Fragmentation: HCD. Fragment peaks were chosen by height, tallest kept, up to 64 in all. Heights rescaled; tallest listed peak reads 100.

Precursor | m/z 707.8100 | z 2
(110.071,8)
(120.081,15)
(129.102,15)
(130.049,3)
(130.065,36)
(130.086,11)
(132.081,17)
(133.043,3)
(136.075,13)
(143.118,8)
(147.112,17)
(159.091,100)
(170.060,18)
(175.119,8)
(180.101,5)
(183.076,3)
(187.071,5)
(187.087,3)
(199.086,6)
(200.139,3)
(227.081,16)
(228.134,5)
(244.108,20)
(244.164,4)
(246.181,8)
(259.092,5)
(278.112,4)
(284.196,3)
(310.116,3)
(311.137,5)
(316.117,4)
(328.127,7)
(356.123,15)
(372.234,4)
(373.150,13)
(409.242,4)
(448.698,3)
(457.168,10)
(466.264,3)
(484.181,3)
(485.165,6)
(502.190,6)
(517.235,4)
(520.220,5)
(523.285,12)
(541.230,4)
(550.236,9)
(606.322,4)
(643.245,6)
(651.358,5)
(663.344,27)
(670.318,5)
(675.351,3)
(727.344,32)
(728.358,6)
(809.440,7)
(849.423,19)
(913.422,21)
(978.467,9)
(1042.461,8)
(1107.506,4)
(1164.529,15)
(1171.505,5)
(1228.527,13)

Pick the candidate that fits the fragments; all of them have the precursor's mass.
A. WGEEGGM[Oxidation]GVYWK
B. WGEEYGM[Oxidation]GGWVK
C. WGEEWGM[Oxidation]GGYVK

Option: C; peptide: WGEEWGM[Oxidation]GGYVK.

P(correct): 99%
Explained peaks: 129.102 is y(1)-H2O; 130.086 is y(1)-NH3; 136.075 is imm(Y); 147.112 is y(1); 159.091 is imm(W); 187.071 is GE internal; 244.108 is b(2); 246.181 is y(2); 259.092 is EE internal; 278.112 is GGY internal; 373.150 is b(3); 409.242 is y(3); 448.698 is y(8)-NH3++; 466.264 is y(4); 484.181 is b(4)-H2O; 502.190 is b(4); 523.285 is y(5); 606.322 is y(6)-CH4SO; 663.344 is y(7)-CH4SO; 670.318 is y(6); 727.344 is y(7); 849.423 is y(8)-CH4SO; 913.422 is y(8); 978.467 is y(9)-CH4SO; 1042.461 is y(9); 1107.506 is y(10)-CH4SO; 1164.529 is y(11)-CH4SO; 1171.505 is y(10); 1228.527 is y(11)